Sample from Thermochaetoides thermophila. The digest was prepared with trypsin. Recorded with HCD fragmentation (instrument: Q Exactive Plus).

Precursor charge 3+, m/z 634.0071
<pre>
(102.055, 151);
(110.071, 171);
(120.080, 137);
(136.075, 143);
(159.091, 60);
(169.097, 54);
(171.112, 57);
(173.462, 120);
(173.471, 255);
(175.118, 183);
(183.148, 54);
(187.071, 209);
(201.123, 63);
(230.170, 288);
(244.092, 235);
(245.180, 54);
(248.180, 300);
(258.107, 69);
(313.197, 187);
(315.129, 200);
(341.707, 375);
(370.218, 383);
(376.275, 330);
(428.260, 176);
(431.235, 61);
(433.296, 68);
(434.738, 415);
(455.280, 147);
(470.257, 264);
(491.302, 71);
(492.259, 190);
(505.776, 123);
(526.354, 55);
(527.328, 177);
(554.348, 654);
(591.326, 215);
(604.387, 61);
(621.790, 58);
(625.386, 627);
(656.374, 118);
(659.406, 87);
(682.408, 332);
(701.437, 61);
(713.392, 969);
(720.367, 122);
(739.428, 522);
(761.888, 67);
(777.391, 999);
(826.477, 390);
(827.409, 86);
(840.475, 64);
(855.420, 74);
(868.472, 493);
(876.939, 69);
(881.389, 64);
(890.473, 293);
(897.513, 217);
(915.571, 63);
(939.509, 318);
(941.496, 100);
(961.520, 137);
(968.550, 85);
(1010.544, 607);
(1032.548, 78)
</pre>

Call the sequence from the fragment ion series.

Precursor m/z 634.0071 at 3+ works out to 1898.999 Da neutral mass.

y ladder, starting at 19.018 for water plus a proton, read from the C-terminus:
y1 175.118: +156.100 = R
y? 492.259: +317.141 = an unread stretch
y? 591.326: +99.067 = V
y? 720.367: +129.041 = E
y? 777.391: +57.024 = G
y? 890.473: +113.082 = L/I
y? 1032.548: +142.075 = maybe A + A
Remaining mass between the last y ion and MH+: 867.46 = an unread stretch

Reading the b ions from the N-terminus, with a proton (1.007) as the start:
b? 455.280: +454.273 = maybe P + Q, after taking off the terminal +229.16; order not shown
b? 554.348: +99.068 = V
b? 625.386: +71.038 = A
b? 682.408: +57.022 = G
b? 739.428: +57.020 = G
b? 868.472: +129.044 = E
b? 939.509: +71.037 = A
b? 1010.544: +71.035 = A

Together the steps give [gap 454.273]VAGGEAALGEV[gap 317.141]R, with each open stretch written as its mass. L = Leu or Ile.

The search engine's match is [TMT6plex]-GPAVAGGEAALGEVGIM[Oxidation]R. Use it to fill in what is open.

454.273 = [TMT6plex]-GPA (calculated 454.274)
317.141 = GIM[Oxidation] (calculated 317.141)
Peptide mass: 1899.009 Da (calculated).

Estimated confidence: 0.99
Fragment annotation: 175.12 y1, 492.26 y4, 591.33 y5, 720.37 y6, 777.39 y7, 890.47 y8, 1032.55 y10, 455.28 b3, 554.35 b4, 625.39 b5, 682.41 b6, 739.43 b7, 868.47 b8, 939.51 b9, 1010.54 b10, 428.26 y4-CH4SO, 527.33 y5-CH4SO, 656.37 y6-CH4SO, 713.39 y7-CH4SO, 826.48 y8-CH4SO, 897.51 y9-CH4SO, 968.55 y10-CH4SO, 526.35 a4, 840.48 a8, 169.10 internal PA, 171.11 internal AV, 187.07 internal GE, 244.09 internal GGE, 258.11 internal GEA, 315.13 internal AGGE, 102.06 immonium E, 230.17 cleaved tag